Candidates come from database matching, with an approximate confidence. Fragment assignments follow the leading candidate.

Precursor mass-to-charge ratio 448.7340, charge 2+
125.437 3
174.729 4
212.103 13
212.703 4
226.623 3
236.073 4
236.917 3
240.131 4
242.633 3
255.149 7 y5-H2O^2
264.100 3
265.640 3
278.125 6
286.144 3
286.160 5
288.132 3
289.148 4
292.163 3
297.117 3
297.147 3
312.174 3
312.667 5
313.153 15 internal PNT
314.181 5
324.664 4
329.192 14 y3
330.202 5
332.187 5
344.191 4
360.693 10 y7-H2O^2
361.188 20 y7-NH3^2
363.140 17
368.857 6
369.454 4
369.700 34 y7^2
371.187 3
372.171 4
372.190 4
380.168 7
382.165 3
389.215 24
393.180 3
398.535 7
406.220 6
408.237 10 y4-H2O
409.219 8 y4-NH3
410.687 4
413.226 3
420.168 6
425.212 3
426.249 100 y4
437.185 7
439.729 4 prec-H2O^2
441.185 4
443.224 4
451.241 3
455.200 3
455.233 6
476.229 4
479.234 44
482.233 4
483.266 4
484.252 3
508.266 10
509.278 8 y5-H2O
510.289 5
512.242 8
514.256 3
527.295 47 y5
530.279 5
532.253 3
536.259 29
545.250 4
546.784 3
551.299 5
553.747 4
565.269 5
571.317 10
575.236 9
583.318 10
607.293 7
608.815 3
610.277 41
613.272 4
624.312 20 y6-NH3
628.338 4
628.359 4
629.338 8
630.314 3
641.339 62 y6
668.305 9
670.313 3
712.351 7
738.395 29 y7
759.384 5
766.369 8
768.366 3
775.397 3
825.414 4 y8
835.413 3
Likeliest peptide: ASPNTPPGR
How sure: 99%
Other candidates: none
Elemental formula: C37H61N13O13
Matched intensity: 42%
Bonds covered: 6 of 8
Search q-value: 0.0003
Source protein: Stalled ribosome sensor GCN1 (GCN1, Q92616)
Protein positions: 1018-1026
Precursor neutral mass: 895.453 Da

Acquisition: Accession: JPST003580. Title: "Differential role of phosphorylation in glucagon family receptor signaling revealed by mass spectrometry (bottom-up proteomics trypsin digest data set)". The sample material stems from Homo sapiens. The sample: strain: FreeStyle 293-F; material: cells; treatment: vehicle (DMSO); time: 10 min. Cleaved with trypsin.